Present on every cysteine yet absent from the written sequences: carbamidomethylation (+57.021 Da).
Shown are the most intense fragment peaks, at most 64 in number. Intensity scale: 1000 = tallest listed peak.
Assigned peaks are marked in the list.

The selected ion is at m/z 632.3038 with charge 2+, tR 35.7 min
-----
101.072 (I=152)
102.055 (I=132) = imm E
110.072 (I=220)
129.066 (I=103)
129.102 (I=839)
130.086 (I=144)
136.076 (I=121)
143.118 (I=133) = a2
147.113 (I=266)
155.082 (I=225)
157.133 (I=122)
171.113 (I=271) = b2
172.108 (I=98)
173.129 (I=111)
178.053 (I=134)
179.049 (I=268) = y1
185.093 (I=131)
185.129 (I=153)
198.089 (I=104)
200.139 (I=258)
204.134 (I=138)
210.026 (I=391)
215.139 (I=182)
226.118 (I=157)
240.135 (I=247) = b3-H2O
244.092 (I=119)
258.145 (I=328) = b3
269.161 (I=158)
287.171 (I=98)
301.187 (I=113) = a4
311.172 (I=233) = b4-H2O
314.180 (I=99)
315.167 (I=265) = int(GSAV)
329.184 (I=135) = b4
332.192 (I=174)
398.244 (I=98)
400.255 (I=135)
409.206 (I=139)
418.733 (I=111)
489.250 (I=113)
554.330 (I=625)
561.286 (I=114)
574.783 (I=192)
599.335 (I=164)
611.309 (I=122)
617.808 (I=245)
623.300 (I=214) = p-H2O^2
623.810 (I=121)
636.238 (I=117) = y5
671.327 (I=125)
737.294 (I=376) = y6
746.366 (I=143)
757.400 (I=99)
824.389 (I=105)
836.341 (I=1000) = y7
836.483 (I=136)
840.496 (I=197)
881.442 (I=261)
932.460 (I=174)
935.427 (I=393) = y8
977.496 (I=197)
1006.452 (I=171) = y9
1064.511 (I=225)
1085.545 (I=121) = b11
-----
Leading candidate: LGSAVVTRGDEC
Chance of being right: 0.98
Lower-ranked matches: n/a
Modifications: only the fixed ones | Calculated mass: 1262.5925 Da | Intensity explained: 35% | Bonds covered: 7 of 11 | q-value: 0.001 | Source protein: Delta-1-pyrroline-5-carboxylate synthase (ALDH18A1, P54886) | Position in protein: 77-88 | Protein's organism: Homo sapiens | Cleavage: one end was not made by the enzyme | Order not fixed by the main ion series: L1-G2, R8-E11

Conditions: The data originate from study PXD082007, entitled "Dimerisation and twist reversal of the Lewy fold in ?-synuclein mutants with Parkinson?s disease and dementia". Organism of origin: Homo sapiens. Protease: trypsin. Dissociation method: HCD.